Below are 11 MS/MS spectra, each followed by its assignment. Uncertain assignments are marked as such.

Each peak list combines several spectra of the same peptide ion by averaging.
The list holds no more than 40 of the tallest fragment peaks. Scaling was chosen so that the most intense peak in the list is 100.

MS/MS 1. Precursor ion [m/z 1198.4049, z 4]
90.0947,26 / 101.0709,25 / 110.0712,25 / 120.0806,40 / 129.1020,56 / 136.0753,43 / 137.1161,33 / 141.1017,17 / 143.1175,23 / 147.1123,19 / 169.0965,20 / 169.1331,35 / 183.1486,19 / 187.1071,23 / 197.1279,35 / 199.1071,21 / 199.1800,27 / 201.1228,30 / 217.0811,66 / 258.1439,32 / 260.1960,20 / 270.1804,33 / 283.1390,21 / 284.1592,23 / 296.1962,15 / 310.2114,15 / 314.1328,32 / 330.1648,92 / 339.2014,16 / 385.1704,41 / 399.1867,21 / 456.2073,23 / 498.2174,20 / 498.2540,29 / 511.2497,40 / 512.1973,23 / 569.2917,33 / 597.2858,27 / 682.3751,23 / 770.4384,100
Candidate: TDLISVAVEPTDSPVIAQALAGEEIKPGPHKIQGIGAGFIPANLDLK
Assignment confidence: 60%
Identified fragments:
- 101.07: Q immonium
- 110.07: H immonium
- 120.08: F immonium
- 129.10: y1-H2O
- 147.11: y1
- 217.08: b2
- 258.14: internal-SVA
- 260.20: y2
- 270.18: internal-VAV
- 283.14: internal-PAN
- 284.16: internal-SPV
- 310.21: internal-PVI
- 314.13: internal-PTD
- 330.16: b3
- 399.19: internal-DSPV
- 498.22: internal-PTDSP
- 511.25: internal-PANLD
- 597.29: internal-PTDSPV
- 682.38: b7-H2O
- 770.44: y7

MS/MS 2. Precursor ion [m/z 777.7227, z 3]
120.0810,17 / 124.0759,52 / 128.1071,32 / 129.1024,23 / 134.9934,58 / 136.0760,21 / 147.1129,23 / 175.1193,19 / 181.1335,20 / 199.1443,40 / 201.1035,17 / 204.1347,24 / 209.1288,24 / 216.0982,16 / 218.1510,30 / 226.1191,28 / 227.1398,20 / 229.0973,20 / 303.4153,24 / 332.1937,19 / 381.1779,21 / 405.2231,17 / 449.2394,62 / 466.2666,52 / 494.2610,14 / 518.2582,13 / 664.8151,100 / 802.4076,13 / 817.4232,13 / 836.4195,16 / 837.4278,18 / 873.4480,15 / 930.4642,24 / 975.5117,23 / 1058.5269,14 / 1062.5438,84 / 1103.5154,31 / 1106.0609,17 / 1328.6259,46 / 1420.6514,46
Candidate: TNGSLNAAEATETLRNALANN[Deamidated]GK
Assignment confidence: 50%
Could also be: TNGSLNAAEATETLRN[Deamidated]ALANNGK (5%)
Too few site-determining ions to place the modification firmly.
Identified fragments (first sequence):
- 129.10: y1-H2O
- 147.11: y1
- 204.13: y2
- 216.10: b2
- 802.41: y8
- 837.43: y16²⁺

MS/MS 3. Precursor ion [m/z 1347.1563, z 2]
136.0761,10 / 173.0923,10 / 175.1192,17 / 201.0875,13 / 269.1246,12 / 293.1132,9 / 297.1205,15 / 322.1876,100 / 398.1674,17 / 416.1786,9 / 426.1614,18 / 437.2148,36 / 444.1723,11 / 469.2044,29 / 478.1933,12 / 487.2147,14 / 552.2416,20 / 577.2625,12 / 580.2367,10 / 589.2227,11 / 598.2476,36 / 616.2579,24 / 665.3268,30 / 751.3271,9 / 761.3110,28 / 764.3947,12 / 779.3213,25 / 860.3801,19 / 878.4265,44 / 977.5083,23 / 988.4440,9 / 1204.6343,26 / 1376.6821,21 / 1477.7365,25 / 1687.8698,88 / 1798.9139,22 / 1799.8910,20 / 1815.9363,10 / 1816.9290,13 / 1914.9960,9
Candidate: TAEGGAEYVQPITGDNIVNVLDDFR
Assignment confidence: 99%
Explained intensity: 76%
Identified fragments:
- 136.08: Y immonium
- 173.09: b2
- 175.12: y1
- 201.09: internal-AE
- 293.11: internal-EY
- 322.19: y2
- 398.17: b5-H2O
- 416.18: b5
- 437.21: y3
- 469.20: b6-H2O
- 487.21: b6
- 552.24: y4
- 598.25: b7-H2O
- 616.26: b7
- 665.33: y5
- 751.33: a8
- 761.31: b8-H2O
- 764.39: y6
- 779.32: b8
- 860.38: b9-H2O
- 977.51: y8
- 988.44: b10-H2O
- 1204.63: y10
- 1376.68: y12
- 1477.74: y13
- 1687.87: y15
- 1915.00: y17

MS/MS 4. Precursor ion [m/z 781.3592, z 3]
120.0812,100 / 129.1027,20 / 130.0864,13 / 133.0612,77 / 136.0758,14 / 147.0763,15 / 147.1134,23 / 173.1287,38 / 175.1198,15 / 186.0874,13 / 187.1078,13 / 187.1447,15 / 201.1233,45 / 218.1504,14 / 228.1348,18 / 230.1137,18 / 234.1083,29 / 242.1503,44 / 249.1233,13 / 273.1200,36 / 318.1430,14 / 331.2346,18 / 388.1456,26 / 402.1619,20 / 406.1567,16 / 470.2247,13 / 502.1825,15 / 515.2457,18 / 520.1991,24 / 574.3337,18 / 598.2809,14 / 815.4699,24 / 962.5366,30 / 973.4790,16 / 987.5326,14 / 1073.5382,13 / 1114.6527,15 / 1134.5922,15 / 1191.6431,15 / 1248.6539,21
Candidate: TGNELTLDGATFSAETTLNN[Deamidated]GTN
Assignment confidence: 85%
Could also be: TGNELTLDGATFSAETTLN[Deamidated]NGTN (5%)
Too few site-determining ions to place the modification firmly.
Explained intensity: 44%
Identified fragments (first sequence):
- 120.08: F immonium
- 133.06: y1
- 228.13: internal-LN
- 230.11: internal-GAT
- 234.11: y2
- 249.12: internal-TF
- 273.12: b3
- 388.15: y4-H2O
- 402.16: b4
- 406.16: y4
- 515.25: b5
- 520.20: y5
- 598.28: b6-H2O

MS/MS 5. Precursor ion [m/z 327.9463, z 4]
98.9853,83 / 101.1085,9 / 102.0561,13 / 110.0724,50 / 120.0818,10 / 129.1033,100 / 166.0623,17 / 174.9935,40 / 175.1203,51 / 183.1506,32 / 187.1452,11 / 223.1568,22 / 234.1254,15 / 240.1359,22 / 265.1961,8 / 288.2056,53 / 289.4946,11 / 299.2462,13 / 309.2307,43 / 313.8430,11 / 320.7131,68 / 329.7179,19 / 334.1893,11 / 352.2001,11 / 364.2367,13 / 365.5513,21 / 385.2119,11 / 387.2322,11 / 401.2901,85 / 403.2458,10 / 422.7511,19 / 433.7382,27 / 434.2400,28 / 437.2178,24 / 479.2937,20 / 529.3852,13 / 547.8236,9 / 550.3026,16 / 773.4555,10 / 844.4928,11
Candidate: TLHLADEKLIR
Assignment confidence: 99%
Explained intensity: 52%
Organism: Escherichia coli
Identified fragments:
- 101.11: K immonium
- 102.06: E immonium
- 110.07: H immonium
- 175.12: y1
- 187.15: a2
- 265.20: y4²⁺
- 288.21: y2
- 320.71: y5-H2O²⁺
- 329.72: y5²⁺
- 334.19: b3-H2O
- 352.20: b3
- 364.24: internal-LHL
- 365.55: y9³⁺
- 387.23: y6²⁺
- 401.29: y3
- 403.25: y10³⁺
- 422.75: y7²⁺
- 437.22: internal-HLAD
- 479.29: y8²⁺
- 529.39: y4
- 547.82: y9²⁺
- 773.46: y6
- 844.49: y7

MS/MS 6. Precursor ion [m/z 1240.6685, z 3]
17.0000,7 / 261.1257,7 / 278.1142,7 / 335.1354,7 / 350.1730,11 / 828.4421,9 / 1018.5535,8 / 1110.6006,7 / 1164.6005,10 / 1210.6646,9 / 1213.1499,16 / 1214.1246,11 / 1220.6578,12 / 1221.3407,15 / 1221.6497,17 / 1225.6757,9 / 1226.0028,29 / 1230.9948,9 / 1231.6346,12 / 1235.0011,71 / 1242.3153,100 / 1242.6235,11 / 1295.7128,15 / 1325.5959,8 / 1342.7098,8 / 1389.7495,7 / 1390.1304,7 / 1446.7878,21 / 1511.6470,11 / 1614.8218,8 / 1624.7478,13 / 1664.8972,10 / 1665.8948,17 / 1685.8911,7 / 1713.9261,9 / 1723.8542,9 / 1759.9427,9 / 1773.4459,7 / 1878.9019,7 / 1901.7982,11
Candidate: TLC[Carbamidomethyl]PSLRPVVIVGGGGQMGRLFEKMLTLSGYQVR
Assignment confidence: 60%
Identified fragments:
- 828.44: b7
- 1018.55: b20²⁺
- 1164.60: y21²⁺
- 1213.15: b23²⁺
- 1235.00: parent-NH3³⁺
- 1242.62: y23²⁺
- 1295.71: y11
- 1342.71: b25²⁺
- 1389.75: y26-NH3²⁺
- 1446.79: y27²⁺
- 1664.90: y31-NH3²⁺
- 1773.45: b33²⁺

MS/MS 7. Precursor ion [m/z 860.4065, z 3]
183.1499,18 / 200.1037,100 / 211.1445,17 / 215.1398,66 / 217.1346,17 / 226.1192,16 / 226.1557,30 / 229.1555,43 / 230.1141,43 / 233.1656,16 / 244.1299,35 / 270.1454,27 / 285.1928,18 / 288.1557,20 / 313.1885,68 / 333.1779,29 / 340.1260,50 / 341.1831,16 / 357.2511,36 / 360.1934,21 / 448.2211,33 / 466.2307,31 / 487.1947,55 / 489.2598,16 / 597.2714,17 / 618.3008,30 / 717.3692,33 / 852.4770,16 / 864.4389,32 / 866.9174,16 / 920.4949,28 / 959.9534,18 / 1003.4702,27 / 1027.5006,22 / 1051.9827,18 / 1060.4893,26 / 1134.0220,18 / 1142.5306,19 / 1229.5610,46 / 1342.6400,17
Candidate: SSILAGYSQSN[Deamidated]QLSDYFVEQWR
Assignment confidence: 90%
Explained intensity: 22%
Organism: Escherichia coli
Identified fragments:
- 270.15: b3-H2O
- 288.16: b3
- 489.26: y3
- 618.30: y4
- 717.37: y5
- 864.44: y6
- 1027.50: y7
- 1142.53: y8
- 1229.56: y9
- 1342.64: y10

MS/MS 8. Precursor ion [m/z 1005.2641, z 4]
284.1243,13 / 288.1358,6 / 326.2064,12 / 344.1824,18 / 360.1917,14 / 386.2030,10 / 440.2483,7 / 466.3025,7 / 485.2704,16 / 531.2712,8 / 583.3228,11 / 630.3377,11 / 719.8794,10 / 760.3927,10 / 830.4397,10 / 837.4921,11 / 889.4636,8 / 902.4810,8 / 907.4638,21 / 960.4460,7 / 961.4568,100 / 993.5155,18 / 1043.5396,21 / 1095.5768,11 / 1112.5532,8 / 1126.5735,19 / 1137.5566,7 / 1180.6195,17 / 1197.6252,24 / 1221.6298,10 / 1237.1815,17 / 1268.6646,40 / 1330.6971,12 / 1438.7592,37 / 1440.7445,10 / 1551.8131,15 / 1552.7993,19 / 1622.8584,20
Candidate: TGVQVFQFPEGVTWGDSQVAYVAIGIAASSDEHLGLLR
Assignment confidence: 90%
Explained intensity: 49%
Identified fragments:
- 284.12: internal-PEG
- 288.14: internal-TW
- 386.20: b4
- 485.27: b5
- 719.88: y14²⁺
- 760.39: b7
- 837.49: y7
- 889.46: b8-H2O
- 907.46: b8
- 1126.57: y10
- 1180.62: y11-NH3
- 1197.63: y11
- 1221.63: y24²⁺
- 1268.66: y12
- 1438.76: y14
- 1551.81: y15
- 1552.80: y15 13C
- 1622.86: y16

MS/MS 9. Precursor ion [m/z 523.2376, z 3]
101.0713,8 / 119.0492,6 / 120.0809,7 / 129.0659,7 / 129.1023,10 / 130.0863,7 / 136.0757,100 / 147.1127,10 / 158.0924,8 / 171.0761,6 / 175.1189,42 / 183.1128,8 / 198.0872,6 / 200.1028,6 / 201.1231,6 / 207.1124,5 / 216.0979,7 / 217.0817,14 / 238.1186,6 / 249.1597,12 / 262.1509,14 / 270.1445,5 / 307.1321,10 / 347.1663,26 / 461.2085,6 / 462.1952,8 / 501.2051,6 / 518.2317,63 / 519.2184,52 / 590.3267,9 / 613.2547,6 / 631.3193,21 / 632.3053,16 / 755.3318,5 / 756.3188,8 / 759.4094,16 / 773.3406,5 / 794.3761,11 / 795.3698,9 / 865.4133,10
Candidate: TDAQNTAAYIGN[Deamidated]GDR
Assignment confidence: 80%
Could also be: TDAQN[Deamidated]TAAYIGNGDR (15%)
Too few site-determining ions to place the modification firmly.
Organism: Escherichia coli
Identified fragments (first sequence):
- 101.07: Q immonium
- 136.08: Y immonium
- 158.09: y1-NH3
- 175.12: y1
- 198.09: internal-NT-H2O
- 200.10: internal-AQ
- 216.10: internal-NT
- 217.08: b2
- 347.17: y3
- 462.20: y4
- 501.21: y5-H2O
- 519.22: y5
- 613.25: b6-H2O
- 632.31: y6
- 755.33: b8-H2O
- 756.32: b8-NH3
- 773.34: b8
- 795.37: y7

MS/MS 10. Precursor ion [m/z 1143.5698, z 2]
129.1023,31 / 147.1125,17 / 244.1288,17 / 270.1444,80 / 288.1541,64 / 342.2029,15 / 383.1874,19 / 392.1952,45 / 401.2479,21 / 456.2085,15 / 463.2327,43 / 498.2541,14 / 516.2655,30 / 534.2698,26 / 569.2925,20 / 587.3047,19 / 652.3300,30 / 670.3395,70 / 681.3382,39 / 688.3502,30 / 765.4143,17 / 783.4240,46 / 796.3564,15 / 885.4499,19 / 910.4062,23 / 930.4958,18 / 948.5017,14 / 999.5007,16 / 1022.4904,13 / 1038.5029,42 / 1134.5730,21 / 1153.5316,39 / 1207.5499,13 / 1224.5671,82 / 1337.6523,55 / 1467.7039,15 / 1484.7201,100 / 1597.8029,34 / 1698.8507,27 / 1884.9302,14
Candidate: SSILDATIFLADKN[Deamidated]DFAAMNK
Assignment confidence: 99%
Explained intensity: 54%
Organism: Escherichia coli
Identified fragments:
- 129.10: y1-H2O
- 147.11: y1
- 244.13: y2-NH3
- 270.14: b3-H2O
- 288.15: b3
- 342.20: internal-ILD
- 392.20: y3
- 463.23: y4
- 498.25: b5-H2O
- 516.27: b5
- 534.27: y5
- 569.29: b6-H2O
- 587.30: b6
- 670.34: b7-H2O
- 681.34: y6
- 688.35: b7
- 783.42: b8-H2O
- 930.50: b9-H2O
- 948.50: b9
- 1134.57: parent-H2O²⁺
- 1207.55: y11-H2O
- 1467.70: y13-H2O

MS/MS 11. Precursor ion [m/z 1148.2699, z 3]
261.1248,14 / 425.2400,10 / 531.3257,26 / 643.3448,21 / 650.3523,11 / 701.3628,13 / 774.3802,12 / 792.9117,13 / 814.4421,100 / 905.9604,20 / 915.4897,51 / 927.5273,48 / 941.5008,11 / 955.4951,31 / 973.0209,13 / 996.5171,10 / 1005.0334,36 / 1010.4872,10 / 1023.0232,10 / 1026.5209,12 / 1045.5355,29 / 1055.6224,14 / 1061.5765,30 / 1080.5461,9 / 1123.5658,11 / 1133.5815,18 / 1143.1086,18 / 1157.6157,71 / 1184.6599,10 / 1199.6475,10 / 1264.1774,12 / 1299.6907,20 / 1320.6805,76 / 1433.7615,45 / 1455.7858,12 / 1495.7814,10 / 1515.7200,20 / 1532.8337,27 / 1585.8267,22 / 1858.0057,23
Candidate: SRETLNLLKEN[Deamidated]GVEPEVVLYLETPADAATLR[Deamidated]
Assignment confidence: 98%
Explained intensity: 44%
Organism: Escherichia coli
Identified fragments:
- 425.24: internal-PEVV
- 650.35: b11²⁺
- 701.36: b6
- 792.91: b14²⁺
- 814.44: b7
- 905.96: b16²⁺
- 927.53: b8
- 955.50: b17²⁺
- 996.52: b18-NH3²⁺
- 1005.03: b18²⁺
- 1055.62: b9
- 1061.58: b19²⁺
- 1143.11: b20²⁺
- 1184.66: b10
- 1199.65: b21²⁺
- 1264.18: b22²⁺
- 1299.69: b11
- 1455.79: b13

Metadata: The sample material stems from Escherichia coli. Ion dissociation was performed by HCD.